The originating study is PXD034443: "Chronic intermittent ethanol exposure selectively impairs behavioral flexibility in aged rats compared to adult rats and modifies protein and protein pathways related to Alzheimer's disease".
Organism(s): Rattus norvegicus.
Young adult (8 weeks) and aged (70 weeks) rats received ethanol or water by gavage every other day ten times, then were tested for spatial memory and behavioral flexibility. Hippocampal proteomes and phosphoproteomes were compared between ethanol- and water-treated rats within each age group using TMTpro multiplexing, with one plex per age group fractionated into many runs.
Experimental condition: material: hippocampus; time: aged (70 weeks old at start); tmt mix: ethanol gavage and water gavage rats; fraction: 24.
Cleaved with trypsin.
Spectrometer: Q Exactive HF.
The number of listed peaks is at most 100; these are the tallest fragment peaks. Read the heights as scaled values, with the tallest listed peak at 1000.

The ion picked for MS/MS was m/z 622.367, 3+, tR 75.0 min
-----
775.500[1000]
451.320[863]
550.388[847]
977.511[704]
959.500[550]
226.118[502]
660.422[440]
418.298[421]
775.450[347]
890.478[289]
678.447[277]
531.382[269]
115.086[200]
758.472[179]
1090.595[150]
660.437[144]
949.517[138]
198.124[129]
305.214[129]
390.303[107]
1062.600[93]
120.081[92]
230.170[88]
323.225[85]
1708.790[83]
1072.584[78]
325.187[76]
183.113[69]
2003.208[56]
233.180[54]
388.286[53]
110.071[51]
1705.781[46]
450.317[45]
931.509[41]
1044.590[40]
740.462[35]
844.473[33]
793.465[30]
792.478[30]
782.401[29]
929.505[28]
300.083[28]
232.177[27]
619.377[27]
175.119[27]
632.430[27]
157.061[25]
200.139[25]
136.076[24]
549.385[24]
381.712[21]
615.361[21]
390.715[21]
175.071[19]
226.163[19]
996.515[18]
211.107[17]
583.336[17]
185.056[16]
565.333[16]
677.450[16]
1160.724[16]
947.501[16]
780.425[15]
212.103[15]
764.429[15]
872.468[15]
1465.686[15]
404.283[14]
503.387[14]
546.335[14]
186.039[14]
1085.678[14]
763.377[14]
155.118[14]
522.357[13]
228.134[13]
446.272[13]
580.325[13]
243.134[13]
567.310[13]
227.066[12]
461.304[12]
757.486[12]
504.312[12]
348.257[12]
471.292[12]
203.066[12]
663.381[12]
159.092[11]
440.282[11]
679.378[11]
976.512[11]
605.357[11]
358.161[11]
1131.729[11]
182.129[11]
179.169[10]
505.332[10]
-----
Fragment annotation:
175.071	internal N(+0.98)S-CO
185.056	internal N(+0.98)S-H2O
198.124	internal PQ-CO
200.139	internal QV-CO
203.066	internal N(+0.98)S
226.118	internal PQ
226.163	y1++
228.134	internal QV
243.134	internal LE
305.214	whole tag
325.187	internal PQV
358.161	internal LED
390.303	a1+
418.298	b1+
451.320	y1+
503.387	a2+
531.382	b2+
550.388	y2+
632.430	a3+
660.422	b3+
660.437	y3-H2O+
678.447	y3+
757.486	y4-H2O+
758.472	y4-NH3+
775.450	b4+
775.500	y4+
872.468	b5-H2O+
890.478	b5+
949.517	a6+
959.500	b6-H2O+
977.511	b6+
1062.600	a7+
1072.584	b7-H2O+
1090.595	b7+
Possible sequences:
#1 (+304.21)-ILEDN(+0.98)SIPQVK(+304.21): 99%
PTMs: a TMTpro tag on the N-terminus, deamidation on N5 and a TMTpro tag on K11
Formula: C71[13C]14H143N15[15N]4O26
Theoretical neutral mass: 1864.0803 Da
Bonds covered: 10 of 10
Protein match: Pyruvate dehydrogenase E1 component subunit beta, mitochondrial (Pdhb, P49432)